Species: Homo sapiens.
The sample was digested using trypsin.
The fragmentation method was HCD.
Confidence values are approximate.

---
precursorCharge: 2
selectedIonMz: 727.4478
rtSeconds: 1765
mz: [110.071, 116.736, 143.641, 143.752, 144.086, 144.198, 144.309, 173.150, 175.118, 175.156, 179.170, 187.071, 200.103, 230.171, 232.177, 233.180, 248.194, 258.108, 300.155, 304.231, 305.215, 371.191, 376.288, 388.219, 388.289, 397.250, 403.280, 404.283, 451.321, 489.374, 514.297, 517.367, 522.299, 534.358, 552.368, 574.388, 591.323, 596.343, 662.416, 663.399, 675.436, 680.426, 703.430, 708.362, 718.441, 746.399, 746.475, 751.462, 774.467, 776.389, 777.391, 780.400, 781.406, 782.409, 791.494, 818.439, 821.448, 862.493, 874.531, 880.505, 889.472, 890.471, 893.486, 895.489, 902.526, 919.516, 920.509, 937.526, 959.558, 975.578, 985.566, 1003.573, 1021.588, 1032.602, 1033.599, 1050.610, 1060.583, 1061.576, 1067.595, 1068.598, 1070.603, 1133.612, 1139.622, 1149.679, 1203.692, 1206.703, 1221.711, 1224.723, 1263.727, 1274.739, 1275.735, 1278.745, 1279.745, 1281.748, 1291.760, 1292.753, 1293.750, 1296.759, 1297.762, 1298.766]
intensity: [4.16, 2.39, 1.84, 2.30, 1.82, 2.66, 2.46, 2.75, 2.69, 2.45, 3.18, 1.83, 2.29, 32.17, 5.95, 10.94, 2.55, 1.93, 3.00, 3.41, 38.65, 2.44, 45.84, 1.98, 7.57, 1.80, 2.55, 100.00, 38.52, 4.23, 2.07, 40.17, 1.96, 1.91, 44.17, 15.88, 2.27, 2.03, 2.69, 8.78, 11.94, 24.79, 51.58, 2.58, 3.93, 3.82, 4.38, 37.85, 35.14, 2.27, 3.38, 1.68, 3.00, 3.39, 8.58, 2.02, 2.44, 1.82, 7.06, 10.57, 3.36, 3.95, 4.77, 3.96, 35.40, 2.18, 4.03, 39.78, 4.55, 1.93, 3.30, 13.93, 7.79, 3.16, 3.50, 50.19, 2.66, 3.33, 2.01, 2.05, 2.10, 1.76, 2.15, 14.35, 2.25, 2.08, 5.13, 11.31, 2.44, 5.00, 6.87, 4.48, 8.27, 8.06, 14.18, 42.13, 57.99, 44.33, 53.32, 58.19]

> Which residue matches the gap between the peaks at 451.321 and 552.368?
The gap equals 101.047 and corresponds to threonine (T), which has a residue mass of 101.048.

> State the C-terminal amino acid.
K, lysine.

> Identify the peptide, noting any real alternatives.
{"[+304.2071]-VLGEAQTK[+304.2071]": "99%"}

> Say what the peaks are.
451.321: y(1)
552.368: y(2)
680.426: y(3)
751.462: y(4)
880.505: y(5)
937.526: y(6)
1050.610: y(7)
404.283: b(1)
517.367: b(2)
574.388: b(3)
703.430: b(4)
774.467: b(5)
902.526: b(6)
1003.573: b(7)
534.358: y(2)-H2O
662.416: y(3)-H2O
663.399: y(3)-NH3
862.493: y(5)-H2O
919.516: y(6)-H2O
1032.602: y(7)-H2O
985.566: b(7)-H2O
376.288: a(1)
489.374: a(2)
675.436: a(4)
746.475: a(5)
874.531: a(6)
975.578: a(7)
718.441: precursor-H2O^2+
187.071: internal-GE
200.103: internal-AQ
258.108: internal-GEA
300.155: internal-LGE
371.191: internal-LGEA
305.215: whole tag
1033.599: y(7)-H2O isotope

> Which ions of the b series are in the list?
b1, b2, b3, b4, b5, b6 and b7.

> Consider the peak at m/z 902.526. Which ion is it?
m/z 902.526 is due to b(6), that is, the first 6 residues (VLGEAQ), charge 1+.

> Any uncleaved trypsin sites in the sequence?
No missed cleavages.

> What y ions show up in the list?
y1, y2, y3, y4, y5, y6 and y7.